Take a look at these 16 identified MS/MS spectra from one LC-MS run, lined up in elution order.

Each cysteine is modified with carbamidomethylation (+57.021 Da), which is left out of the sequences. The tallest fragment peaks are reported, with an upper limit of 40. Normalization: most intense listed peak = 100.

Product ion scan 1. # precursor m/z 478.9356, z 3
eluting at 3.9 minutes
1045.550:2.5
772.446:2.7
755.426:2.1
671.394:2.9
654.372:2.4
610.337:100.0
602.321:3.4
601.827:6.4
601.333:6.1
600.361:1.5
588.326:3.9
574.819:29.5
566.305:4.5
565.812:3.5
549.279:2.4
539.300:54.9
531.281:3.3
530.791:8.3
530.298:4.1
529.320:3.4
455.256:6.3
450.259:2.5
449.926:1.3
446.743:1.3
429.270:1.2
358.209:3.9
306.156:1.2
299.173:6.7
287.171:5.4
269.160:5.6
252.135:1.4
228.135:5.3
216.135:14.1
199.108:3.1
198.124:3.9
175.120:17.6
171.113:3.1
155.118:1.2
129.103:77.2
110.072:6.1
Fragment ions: imm. H at 110.072, y1 at 175.120, b2-H2O at 198.124, b2-NH3 at 199.108, b2 at 216.135, b5++ at 228.135, b3-H2O at 269.160, b3 at 287.171, int. PAH at 306.156, b4 at 358.209, y8-NH3++ at 446.743, y13+++ at 449.926, b5 at 455.256, y4 at 529.320, y10-H2O++ at 530.298, y10-NH3++ at 530.791, y10++ at 539.300, int. PAHTAA at 549.279, y11-H2O++ at 565.812, y11-NH3++ at 566.305, y11++ at 574.819, y5 at 600.361, y12-H2O++ at 601.333, y12-NH3++ at 601.827, y12++ at 610.337, y6-NH3 at 654.372, y6 at 671.394, y7-NH3 at 755.426, y7 at 772.446
Top hit: SKAAPAHTAAPTRR
Assignment confidence: firm, 99%
Also possible: none found
Error: -0.1 ppm | Protein: Non-homologous end joining protein Ku (ku, Q0RCZ8)

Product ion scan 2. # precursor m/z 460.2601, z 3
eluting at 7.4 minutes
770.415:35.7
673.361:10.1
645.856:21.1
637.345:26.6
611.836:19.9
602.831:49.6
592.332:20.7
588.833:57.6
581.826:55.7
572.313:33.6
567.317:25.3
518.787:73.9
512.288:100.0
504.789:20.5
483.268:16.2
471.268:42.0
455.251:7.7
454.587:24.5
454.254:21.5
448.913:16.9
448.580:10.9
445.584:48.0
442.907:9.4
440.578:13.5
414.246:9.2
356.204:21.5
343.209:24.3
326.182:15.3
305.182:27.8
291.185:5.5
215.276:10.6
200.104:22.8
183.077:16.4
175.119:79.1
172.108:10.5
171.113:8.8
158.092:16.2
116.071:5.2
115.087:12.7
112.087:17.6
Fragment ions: imm. R-NH3 at 112.087, y1-NH3 at 158.092, y3++ at 172.108, y1 at 175.119, b2-NH3 at 183.077, b2 at 200.104, b5++ at 305.182, y3-NH3 at 326.182, y3 at 343.209, b3 at 356.204, y4 at 414.246, p-H2O+++ at 454.254, p-NH3+++ at 454.587, y9-NH3++ at 455.251, y5 at 471.268, b9++ at 483.268, y10++ at 512.288, b10++ at 518.787, b11++ at 567.317, y6 at 572.313, y11-NH3++ at 581.826, b5-NH3 at 592.332, b12++ at 602.831, y12-NH3++ at 645.856, y7 at 673.361, y8 at 770.415
Top hit: AQRPRPTTGAPAR
Assignment confidence: firm, 99%
Also possible: none found
Error: -0.3 ppm | Protein: Short-chain dehydrogenase/reductase (FRAAL3477, Q0RK39)

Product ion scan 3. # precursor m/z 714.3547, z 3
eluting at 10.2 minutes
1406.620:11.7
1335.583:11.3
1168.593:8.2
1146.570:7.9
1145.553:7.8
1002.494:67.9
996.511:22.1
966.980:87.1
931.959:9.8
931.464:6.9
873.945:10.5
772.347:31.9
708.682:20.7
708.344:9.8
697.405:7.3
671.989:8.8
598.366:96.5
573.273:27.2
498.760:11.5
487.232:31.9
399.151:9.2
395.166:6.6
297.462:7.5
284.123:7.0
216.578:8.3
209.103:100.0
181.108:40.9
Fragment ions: a2 at 181.108, b2 at 209.103, int. PGE at 284.123, b4 at 395.166, int. PGED at 399.151, b9++ at 487.232, y9++ at 498.760, b11++ at 573.273, y5 at 598.366, p-H2O+++ at 708.344, p-NH3+++ at 708.682, b15++ at 772.347, y16++ at 873.945, y17++ at 931.464, y17++ isotope at 931.959, y18++ at 966.980, y9 at 996.511, y19++ at 1002.494, b11 at 1145.553, y11 at 1168.593
Top hit: HAADVHRADTAPGEDPTRPK
Assignment confidence: good, 90%
Also possible: none found
Error: +0.6 ppm | Protein: Phosphoribosylamine--glycine ligase (purD, Q0RBA0)

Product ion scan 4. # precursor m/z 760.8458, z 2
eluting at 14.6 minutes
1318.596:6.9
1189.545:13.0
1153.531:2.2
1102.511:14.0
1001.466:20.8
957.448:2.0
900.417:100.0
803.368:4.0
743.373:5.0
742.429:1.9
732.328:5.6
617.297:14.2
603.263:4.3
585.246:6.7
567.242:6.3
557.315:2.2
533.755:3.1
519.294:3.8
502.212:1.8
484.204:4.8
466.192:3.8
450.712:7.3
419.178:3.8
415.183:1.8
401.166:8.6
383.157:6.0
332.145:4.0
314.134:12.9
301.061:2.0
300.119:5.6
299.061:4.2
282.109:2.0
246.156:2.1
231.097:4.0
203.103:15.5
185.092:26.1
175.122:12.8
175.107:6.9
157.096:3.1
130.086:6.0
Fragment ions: a2 at 175.107, b2-H2O at 185.092, b2 at 203.103, int. TE at 231.097, b3-H2O at 314.134, b3 at 332.145, b4-H2O at 401.166, b4 at 419.178, y9++ at 450.712, b5-H2O at 502.212, b6-H2O at 603.263, y6 at 617.297, y7 at 732.328, y8 at 803.368, y9 at 900.417, y10 at 1001.466, y11 at 1102.511, y12 at 1189.545, y13 at 1318.596
Top hit: TTESTTPADNAAADR
Assignment confidence: firm, 99%
Also possible: none found
Error: +1.3 ppm | Protein: Enoyl-CoA hydratase/isomerase (FRAAL4713, Q0RGN3)

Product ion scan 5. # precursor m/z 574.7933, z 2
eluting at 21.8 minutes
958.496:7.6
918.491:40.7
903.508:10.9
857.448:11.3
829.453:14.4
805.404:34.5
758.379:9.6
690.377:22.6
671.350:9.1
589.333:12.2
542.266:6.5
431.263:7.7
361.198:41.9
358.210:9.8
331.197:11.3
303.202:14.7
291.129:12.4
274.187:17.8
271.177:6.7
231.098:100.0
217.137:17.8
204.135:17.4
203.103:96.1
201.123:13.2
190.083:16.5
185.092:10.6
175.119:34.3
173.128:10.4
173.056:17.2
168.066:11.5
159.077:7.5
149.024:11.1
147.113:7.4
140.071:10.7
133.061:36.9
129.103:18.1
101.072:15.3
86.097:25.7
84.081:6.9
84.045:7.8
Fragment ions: imm. E-H2O at 84.045, imm. K-NH3 at 84.081, imm. L/I at 86.097, imm. Q at 101.072, y1-H2O at 129.103, y1 at 147.113, int. SA at 159.077, a2 at 203.103, y2 at 204.135, b2 at 231.098, y3 at 303.202, y4 at 431.263, y6 at 589.333, y7 at 690.377, y8 at 805.404, y9 at 918.491
Top hit: TELDTSAQVGK
Assignment confidence: firm, 99%
Also possible: none found
Error: -0.0 ppm | Protein: Dioxygenase hydroxylase component alpha subunit (FRAAL3402, Q0RKB2)

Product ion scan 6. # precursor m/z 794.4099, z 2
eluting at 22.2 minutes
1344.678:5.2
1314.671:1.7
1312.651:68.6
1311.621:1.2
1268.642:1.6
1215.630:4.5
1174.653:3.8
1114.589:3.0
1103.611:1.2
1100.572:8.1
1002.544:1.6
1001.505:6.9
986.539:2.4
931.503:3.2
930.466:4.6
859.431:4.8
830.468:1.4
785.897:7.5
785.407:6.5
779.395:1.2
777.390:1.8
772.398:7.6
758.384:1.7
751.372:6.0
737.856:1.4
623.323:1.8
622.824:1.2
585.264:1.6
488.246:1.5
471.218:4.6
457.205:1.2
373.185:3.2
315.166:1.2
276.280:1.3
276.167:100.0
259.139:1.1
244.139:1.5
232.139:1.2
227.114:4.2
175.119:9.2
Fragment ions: y1 at 175.119, b2-NH3 at 227.114, b2 at 244.139, y2-NH3 at 259.139, y2 at 276.167, b3 at 373.185, b4-NH3 at 457.205, y4-NH3 at 471.218, y4 at 488.246, y5-NH3 at 585.264, y7 at 758.384, p-H2O++ at 785.407, p-NH3++ at 785.897, y8 at 859.431, y9 at 930.466, b10 at 986.539, y10 at 1001.505, b11 at 1100.572, y11 at 1114.589, y12 at 1215.630, b13 at 1312.651, y13 at 1344.678
Top hit: SRETLAATGVNPDTR
Assignment confidence: firm, 99%
Also possible: none found
Error: +2.5 ppm | Protein: Small ribosomal subunit protein uS13 (rpsM, Q0RRP6)

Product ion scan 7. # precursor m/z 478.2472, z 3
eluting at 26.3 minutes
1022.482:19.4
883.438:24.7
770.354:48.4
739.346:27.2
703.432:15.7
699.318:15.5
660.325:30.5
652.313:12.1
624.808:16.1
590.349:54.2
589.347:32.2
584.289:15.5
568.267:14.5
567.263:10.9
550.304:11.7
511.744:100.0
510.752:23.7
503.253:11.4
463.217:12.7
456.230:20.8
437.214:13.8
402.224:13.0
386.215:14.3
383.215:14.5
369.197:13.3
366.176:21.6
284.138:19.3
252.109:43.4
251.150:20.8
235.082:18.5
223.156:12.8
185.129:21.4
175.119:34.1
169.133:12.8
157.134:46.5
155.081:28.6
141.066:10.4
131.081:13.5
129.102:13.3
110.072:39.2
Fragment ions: imm. H at 110.072, a2 at 157.134, y1 at 175.119, b2 at 185.129, int. HL-CO at 223.156, int. HL at 251.150, y5-NH3++ at 284.138, int. LDH at 366.176, y3 at 369.197, int. ALDH at 437.214, y4 at 456.230, y9++ at 510.752, b5 at 550.304, y5-NH3 at 567.263, y10++ at 568.267, y5 at 584.289, y11++ at 624.808, y12++ at 660.325, y6 at 699.318, y7 at 770.354, y8 at 883.438
Top hit: LALDHLADQSGHR
Assignment confidence: firm, 99%
Also possible: none found
Error: -1.5 ppm | Protein: UDP-glucose 4-epimerase (galE, Q0RDT8)
Likely also present: GTGPVPWSHEPNR, 3+, precursor 478.57. Ions: y3 at 386.215, y5 at 652.313, y6 at 739.346, y8 at 1022.482

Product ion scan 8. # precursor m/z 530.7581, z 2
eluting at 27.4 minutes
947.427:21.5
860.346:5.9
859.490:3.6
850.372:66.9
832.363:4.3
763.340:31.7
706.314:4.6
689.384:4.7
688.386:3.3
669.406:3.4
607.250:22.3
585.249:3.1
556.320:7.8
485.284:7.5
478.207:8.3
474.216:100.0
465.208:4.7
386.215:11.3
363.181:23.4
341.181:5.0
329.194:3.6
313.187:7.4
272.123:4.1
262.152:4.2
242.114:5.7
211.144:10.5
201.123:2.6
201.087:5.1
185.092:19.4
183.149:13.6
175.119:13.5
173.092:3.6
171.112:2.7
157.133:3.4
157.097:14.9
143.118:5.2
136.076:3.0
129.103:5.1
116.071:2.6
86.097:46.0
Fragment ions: imm. L/I at 86.097, int. GV-CO at 129.103, int. GV at 157.097, y1 at 175.119, a2 at 183.149, int. PS at 185.092, b2 at 211.144, int. PSG at 242.114, int. PSGV at 341.181, y3 at 363.181, y9-H2O++ at 465.208, y9++ at 474.216, y4 at 478.207, int. PSGVED at 585.249, y5 at 607.250, y6 at 706.314, y7 at 763.340, y8-H2O at 832.363, y8 at 850.372, y9 at 947.427
Top hit: IPSGVEDGMR
Assignment confidence: firm, 99%
Also possible: none found
Error: -0.2 ppm | Protein: Chaperone protein DnaJ (dnaJ, Q0RP77)

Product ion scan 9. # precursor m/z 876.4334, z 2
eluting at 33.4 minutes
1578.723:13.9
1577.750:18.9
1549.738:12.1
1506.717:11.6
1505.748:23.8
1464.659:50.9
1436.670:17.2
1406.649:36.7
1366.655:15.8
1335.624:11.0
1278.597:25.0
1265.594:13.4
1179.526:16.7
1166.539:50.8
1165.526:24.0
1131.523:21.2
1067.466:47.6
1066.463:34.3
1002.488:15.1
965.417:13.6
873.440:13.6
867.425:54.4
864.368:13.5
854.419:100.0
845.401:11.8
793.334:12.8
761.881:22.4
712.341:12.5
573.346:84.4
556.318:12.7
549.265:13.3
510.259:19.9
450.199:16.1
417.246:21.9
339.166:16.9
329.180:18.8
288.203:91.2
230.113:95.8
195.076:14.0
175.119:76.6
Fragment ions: y1 at 175.119, b2 at 230.113, y2 at 288.203, b3 at 329.180, y3 at 417.246, y8++ at 510.259, y4-NH3 at 556.318, y4 at 573.346, y12++ at 712.341, y13++ at 761.881, p-H2O++ at 867.425, y7-NH3 at 873.440, y8-NH3 at 1002.488, y9-NH3 at 1131.523, b11 at 1179.526, y10-NH3 at 1278.597, b12 at 1335.624, y11 at 1366.655, y12-NH3 at 1406.649, a13 at 1436.670, b13 at 1464.659, a14 at 1549.738, b14 at 1577.750
Top hit: TQVGAFEETTDRELR
Assignment confidence: firm, 99%
Also possible: none found
Error: +2.1 ppm | Protein: 3-ketoacyl-acyl carrier protein oxidoreductase (Partial match) (FRAAL3642, Q0RJM7)

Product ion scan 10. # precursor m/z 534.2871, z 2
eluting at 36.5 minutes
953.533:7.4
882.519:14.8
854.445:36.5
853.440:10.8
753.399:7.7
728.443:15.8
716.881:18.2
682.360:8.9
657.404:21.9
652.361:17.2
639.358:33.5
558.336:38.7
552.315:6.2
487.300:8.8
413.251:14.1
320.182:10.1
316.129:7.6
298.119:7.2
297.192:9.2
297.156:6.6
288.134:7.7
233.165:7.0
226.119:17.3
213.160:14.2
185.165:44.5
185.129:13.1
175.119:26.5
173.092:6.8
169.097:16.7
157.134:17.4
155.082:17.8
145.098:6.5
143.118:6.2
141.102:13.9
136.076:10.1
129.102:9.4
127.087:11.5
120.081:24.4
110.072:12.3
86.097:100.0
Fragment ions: imm. L/I at 86.097, y1 at 175.119, a2 at 288.134, int. PAQ at 297.156, b2-H2O at 298.119, b2 at 316.129, y6++ at 320.182, y6 at 639.358
Top hit: EWLPAQPAR
Assignment confidence: good, 90%
Also possible: none found
Error: +3.4 ppm | Protein: Methyltransferase type 11 domain-containing protein (FRAAL6012, Q0RD37)
Likely also present: LAGPAVAQALR, 2+, precursor 533.82. Ions: b2 at 185.129, y4 at 487.300, y5 at 558.336, y6 at 657.404, y7 at 728.443, y9 at 882.519

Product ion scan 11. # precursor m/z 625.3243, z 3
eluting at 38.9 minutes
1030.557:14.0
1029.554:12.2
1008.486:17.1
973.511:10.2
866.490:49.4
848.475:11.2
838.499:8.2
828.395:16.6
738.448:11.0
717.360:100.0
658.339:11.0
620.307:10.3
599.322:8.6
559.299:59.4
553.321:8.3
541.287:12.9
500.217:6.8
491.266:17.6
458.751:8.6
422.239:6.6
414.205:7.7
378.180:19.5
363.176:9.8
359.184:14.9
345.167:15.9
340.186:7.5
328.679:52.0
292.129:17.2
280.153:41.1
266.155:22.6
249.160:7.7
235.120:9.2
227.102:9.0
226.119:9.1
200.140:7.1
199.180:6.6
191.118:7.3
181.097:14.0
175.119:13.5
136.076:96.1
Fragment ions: imm. Y at 136.076, y2-H2O at 200.140, int. PQ at 226.119, int. PE at 227.102, b2 at 235.120, b5++ at 280.153, int. YQ at 292.129, b6++ at 328.679, int. PEL at 340.186, b3-H2O at 345.167, y6++ at 359.184, b3 at 363.176, y3 at 378.180, y7-H2O++ at 414.205, int. PQPV at 422.239, y4 at 491.266, int. PELC at 500.217, b5-H2O at 541.287, b5 at 559.299, int. PPIYQ at 599.322, y5 at 620.307, y11++ at 658.339, y6 at 717.360, y7-NH3 at 828.395, a8 at 838.499, b8-H2O at 848.475, b8 at 866.490, y8 at 1008.486, b9 at 1029.554, b9 isotope at 1030.557
Top hit: HPQPVPPIYQPELCAK
Assignment confidence: firm, 99%
Also possible: none found
Error: -2.4 ppm | Protein: Short-chain dehydrogenase/reductase (FRAAL3477, Q0RK39)

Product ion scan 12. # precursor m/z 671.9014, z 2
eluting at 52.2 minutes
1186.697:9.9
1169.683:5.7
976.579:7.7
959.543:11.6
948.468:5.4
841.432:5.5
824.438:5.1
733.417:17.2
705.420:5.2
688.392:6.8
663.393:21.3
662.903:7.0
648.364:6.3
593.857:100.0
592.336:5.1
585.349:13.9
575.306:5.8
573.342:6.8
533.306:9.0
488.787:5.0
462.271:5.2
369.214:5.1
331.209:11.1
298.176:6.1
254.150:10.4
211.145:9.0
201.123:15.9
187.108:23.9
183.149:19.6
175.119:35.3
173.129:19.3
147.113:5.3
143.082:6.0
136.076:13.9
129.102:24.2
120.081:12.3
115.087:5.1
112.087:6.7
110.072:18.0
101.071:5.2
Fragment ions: imm. R-NH3 at 112.087, imm. F at 120.081, a2 at 129.102, int. IS-CO at 173.129, y1 at 175.119, int. PI-CO at 183.149, int. IS at 201.123, int. PI at 211.145, b3 at 254.150, int. PIS at 298.176, int. PISA at 369.214, y9++ at 488.787, y5-NH3 at 575.306, y11-NH3++ at 585.349, y5 at 592.336, y11++ at 593.857, p-H2O++ at 662.903, p-NH3++ at 663.393, y6-NH3 at 688.392, y6 at 705.420, y9-NH3 at 959.543, y9 at 976.579, y11-NH3 at 1169.683, y11 at 1186.697
Top hit: GVPISAILFGGRR
Assignment confidence: firm, 99%
Also possible: none found
Error: +0.1 ppm | Protein: Phosphoenolpyruvate carboxykinase [GTP] (pckG, Q0RCJ7)

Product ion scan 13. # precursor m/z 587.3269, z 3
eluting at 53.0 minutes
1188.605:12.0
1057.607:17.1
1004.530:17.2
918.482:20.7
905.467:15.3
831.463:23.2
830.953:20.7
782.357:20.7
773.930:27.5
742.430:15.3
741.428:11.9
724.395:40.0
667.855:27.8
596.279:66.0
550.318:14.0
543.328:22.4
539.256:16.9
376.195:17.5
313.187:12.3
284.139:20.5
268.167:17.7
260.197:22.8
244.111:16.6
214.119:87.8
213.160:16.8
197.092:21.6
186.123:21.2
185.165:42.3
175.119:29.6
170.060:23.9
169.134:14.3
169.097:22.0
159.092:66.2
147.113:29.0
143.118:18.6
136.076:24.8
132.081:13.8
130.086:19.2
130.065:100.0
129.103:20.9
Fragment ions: y1-H2O at 129.103, y1-NH3 at 130.086, imm. Y at 136.076, y1 at 147.113, imm. W at 159.092, int. VL-CO at 185.165, a2 at 186.123, b2-NH3 at 197.092, int. VL at 213.160, b2 at 214.119, y2 at 260.197, int. PW at 284.139, b3 at 313.187, y4 at 543.328, y11++ at 667.855, y12++ at 724.395, y13++ at 773.930, y14++ at 830.953
Top hit: VNVLNRPYGGFPWIK
Assignment confidence: firm, 99%
Also possible: none found
Error: +1.1 ppm | Protein: Zinc protease (FRAAL6042, Q0RD08)

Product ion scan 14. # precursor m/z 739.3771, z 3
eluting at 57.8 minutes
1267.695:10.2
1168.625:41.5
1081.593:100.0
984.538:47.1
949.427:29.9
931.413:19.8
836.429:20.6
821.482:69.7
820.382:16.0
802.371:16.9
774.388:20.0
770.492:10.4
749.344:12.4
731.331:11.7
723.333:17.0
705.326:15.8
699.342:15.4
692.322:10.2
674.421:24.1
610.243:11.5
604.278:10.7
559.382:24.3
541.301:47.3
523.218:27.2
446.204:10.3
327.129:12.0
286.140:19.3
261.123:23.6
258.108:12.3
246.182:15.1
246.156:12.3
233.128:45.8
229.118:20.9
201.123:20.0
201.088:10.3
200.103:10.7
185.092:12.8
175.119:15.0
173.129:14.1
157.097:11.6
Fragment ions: int. SP-CO at 157.097, int. SP at 185.092, int. AGA at 200.103, int. AE at 201.088, a2 at 201.123, b2 at 229.118, int. PY-CO at 233.128, y2 at 246.182, int. GAE at 258.108, int. PY at 261.123, b3 at 286.140, int. PYFD at 523.218, y9++ at 541.301, y5 at 559.382, b7 at 692.322, int. PYFDSL at 723.333, b8-H2O at 731.331, b8 at 749.344, b9-H2O at 802.371, b9 at 820.382, y7 at 821.482, b10-H2O at 931.413, b10 at 949.427, y8 at 984.538, y9 at 1081.593, y10 at 1168.625, y11 at 1267.695
Top hit: LDGATYAGAEVSPYFDSLLVK
Assignment confidence: firm, 99%
Also possible: none found
Error: +2.1 ppm | Protein: Pyruvate carboxylase (FRAAL0680, Q0RSV0)

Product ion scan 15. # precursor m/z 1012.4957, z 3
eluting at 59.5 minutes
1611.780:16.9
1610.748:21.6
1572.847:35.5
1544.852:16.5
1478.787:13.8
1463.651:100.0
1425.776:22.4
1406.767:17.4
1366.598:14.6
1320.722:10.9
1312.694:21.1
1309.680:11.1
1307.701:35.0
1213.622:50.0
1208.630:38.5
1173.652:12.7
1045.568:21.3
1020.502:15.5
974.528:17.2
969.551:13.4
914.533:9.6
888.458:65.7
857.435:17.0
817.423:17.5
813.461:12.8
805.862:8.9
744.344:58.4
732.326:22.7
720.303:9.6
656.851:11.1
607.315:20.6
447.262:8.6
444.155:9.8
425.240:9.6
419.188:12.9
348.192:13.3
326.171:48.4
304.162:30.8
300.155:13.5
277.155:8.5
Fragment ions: int. YL at 277.155, int. EVA at 300.155, y2 at 304.162, int. PLD at 326.171, y3 at 419.188, int. PLDV at 425.240, int. PGCE at 444.155, b11++ at 607.315, b12++ at 656.851, int. PGCEYL at 720.303, y12++ at 732.326, y13++ at 805.862, b7 at 817.423, y7 at 857.435, b8 at 888.458, y8 at 1020.502, b11 at 1213.622, b12 at 1312.694, y11 at 1366.598, b13 at 1425.776, y12 at 1463.651, a14 at 1544.852, b14 at 1572.847
Top hit: AFVRDEVAPLDVLFPGCEYLPLDDER
Assignment confidence: good, 90%
Also possible: none found
Error: -3.1 ppm | Protein: Acyl-CoA dehydrogenase (FRAAL3561, Q0RJV6)

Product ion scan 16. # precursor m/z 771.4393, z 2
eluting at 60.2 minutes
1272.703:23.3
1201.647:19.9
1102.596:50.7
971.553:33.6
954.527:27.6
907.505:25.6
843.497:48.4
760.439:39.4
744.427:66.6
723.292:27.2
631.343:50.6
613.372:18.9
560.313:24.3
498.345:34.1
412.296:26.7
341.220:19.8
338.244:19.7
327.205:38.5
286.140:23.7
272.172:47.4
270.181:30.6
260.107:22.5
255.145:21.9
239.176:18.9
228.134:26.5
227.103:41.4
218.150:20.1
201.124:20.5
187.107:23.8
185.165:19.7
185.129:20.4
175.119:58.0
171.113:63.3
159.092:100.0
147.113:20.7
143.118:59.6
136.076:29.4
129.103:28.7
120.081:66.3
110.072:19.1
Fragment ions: y1-H2O at 129.103, a2 at 143.118, y1 at 147.113, b2 at 171.113, int. LA at 185.129, y2-NH3 at 201.124, y2 at 218.150, int. QV at 228.134, int. MQ at 260.107, b3 at 270.181, b4 at 327.205, int. QVL at 341.220, y6 at 631.343, y7 at 744.427, y8 at 843.497, y9-NH3 at 954.527, y9 at 971.553, y10 at 1102.596, y12 at 1272.703
Top hit: GLVGLMQVLANDLAK
Assignment confidence: firm, 99%
Also possible: none found
Error: -0.4 ppm | Protein: Dehydrogenase (FRAAL0356, Q0RTR6)

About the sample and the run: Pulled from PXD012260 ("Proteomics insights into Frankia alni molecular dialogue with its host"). Sample: Frankia alni ACN14a. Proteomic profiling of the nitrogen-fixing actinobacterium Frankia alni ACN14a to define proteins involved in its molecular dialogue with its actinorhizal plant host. Proteins were cut into peptides with trypsin. MS/MS acquired on Q Exactive.